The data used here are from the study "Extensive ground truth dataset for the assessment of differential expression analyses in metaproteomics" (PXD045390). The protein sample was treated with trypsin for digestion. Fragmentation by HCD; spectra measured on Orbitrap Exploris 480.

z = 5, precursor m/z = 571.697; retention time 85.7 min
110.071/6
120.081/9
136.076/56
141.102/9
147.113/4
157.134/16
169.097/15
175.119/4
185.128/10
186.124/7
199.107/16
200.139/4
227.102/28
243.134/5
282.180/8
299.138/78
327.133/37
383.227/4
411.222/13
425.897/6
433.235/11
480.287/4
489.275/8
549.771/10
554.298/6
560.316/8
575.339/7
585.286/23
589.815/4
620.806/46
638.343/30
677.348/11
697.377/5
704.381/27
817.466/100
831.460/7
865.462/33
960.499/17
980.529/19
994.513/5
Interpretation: NVGHEPHVDLAALPEPALEPAHAGSGIR
Est. probability: 90%
PTMs: none | Bonds covered: 13 of 27 | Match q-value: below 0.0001
Interpreted peaks: imm(H) (110.071); y1 (175.119); a2 (186.124); int ALP (282.180); int ALPE (411.222); y13^3 (425.897); y9^2 (433.235); y5 (489.275); b10^2 (549.771); y11^2 (554.298); y6 (560.316); b11^2 (585.286); y12^2 (589.815); b12^2 (620.806); y13^2 (638.343); b13^2 (677.348); y7 (697.377); y9 (865.462); y10 (994.513)
Looks chimeric with: YYLEDLTVK (2+, m/z 572.30): y1 (147.113); b2 (327.133); y5 (575.339); y6 (704.381); y7 (817.466); y8 (980.529)